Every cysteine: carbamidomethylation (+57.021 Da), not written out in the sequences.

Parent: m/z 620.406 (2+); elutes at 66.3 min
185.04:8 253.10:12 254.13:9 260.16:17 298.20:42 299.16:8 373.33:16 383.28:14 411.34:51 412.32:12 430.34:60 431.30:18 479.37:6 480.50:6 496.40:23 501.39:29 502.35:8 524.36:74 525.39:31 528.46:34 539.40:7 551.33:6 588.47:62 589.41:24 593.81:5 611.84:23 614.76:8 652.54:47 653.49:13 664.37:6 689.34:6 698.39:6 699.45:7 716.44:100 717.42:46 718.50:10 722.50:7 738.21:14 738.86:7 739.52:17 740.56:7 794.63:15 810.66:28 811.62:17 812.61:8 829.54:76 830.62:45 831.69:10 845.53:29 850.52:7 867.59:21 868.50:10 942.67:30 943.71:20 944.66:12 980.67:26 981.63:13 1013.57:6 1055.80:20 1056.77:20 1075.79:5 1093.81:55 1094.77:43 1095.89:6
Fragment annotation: y2 +IK (260.16), y3 +L (373.33), y4 +G (430.34), y5 +A (501.39), y6 +S (588.47), y7 +Q (716.44), y8 +L (829.54), y9 +L (942.67), y10 +L (1055.80), y10++ (528.46), b2 +AL (185.04), b3 +L (298.20), b4 +L (411.34), b5 +L (524.36), b6 +Q (652.54), b7 +S (739.52), b8 +A (810.66), b9 +G (867.59), b10 +L (980.67), b11 +I (1093.81), y7-H2O (698.39), y7-NH3 (699.45), b7-NH3 (722.50), b9-NH3 (850.52), b11-H2O (1075.79), a4 (383.28), a5 (496.40), y4 isotope (431.30), y5 isotope (502.35), b5 isotope (525.39), y6 isotope (589.41), b6 isotope (653.49), y7 isotope (717.42), b7 isotope (740.56), b8 isotope (811.62), y8 isotope (830.62), b9 isotope (868.50), y9 isotope (943.71), b10 isotope (981.63), b11 isotope (1094.77)
Best candidate: ALLLLQSAGLIK (prob. 99%)
Mods: none; Calculated monoisotopic mass: 1238.7962 Da; Matched intensity: 82%; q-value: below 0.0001; Organism: Cutibacterium granulosum; Residues the ladder does not order: A1-L2

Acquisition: Material from Cutibacterium granulosum DSM 20700 was analysed. The digesting enzyme was trypsin. Fragment spectra were generated by CID and measured on Orbitrap Fusion Lumos. MS2 resolution: low (0.5 m/z tolerance).